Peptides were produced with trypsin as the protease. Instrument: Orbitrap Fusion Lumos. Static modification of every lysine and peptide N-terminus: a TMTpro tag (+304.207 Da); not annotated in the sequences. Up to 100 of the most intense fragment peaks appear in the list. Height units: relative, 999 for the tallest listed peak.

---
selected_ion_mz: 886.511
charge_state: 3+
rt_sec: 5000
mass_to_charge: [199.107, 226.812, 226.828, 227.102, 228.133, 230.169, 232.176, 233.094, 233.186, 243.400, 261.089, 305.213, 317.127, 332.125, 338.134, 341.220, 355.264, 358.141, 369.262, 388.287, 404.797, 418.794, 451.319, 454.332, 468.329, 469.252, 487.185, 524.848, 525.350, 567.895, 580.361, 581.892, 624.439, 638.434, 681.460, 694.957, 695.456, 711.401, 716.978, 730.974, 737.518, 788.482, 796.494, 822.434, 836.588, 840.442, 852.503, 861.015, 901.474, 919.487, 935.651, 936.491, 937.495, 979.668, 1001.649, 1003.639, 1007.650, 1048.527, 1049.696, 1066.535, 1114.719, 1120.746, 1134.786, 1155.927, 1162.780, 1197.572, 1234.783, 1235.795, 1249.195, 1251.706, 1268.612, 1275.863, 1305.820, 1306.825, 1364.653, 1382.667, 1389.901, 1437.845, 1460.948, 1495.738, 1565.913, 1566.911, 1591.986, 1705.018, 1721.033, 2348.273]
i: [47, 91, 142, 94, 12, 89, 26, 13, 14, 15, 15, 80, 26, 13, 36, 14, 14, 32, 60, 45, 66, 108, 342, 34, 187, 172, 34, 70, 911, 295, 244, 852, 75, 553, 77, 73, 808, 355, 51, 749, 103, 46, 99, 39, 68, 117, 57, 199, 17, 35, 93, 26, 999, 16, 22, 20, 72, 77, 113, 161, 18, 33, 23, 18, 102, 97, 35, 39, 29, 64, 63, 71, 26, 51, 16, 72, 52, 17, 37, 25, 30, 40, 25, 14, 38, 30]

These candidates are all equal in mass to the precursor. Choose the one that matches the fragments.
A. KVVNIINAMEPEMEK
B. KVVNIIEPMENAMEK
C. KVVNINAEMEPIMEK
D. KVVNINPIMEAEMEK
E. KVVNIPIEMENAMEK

KVVNIINAMEPEMEK (A). A count of matched b and y ions gives 31 for A, 17 for B, 14 for C, 15 for D and 14 for E.

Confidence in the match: 0.99
Identified fragments: 199.11 internal EP-CO, 227.10 internal EP, 228.13 internal NI, 233.09 internal ME-CO, 261.09 internal ME, 305.21 tag ion, 317.13 internal NAM, 332.13 internal AME, 341.22 internal NII, 358.14 internal MEP, 369.26 b1 2+, 418.79 b2 2+, 451.32 y1, 468.33 b3 2+, 469.25 y5 2+, 487.19 internal MEPE, 525.35 b4 2+, 580.36 y2, 581.89 b5 2+, 638.43 b6 2+, 695.46 b7 2+, 711.40 y3, 730.97 b8 2+, 737.52 b1, 796.49 b9 2+, 822.43 y4-H2O, 836.59 b2, 840.44 y4, 852.50 b10-NH3 2+, 861.02 b10 2+, 919.49 y5-H2O, 935.65 b3, 937.50 y5, 1048.53 y6-H2O, 1049.70 b4, 1066.54 y6, 1134.79 a5, 1162.78 b5, 1197.57 y7, 1268.61 y8, 1275.86 b6, 1364.65 y9-H2O, 1382.67 y9, 1389.90 b7, 1460.95 b8, 1495.74 y10, 1591.99 b9, 1721.03 b10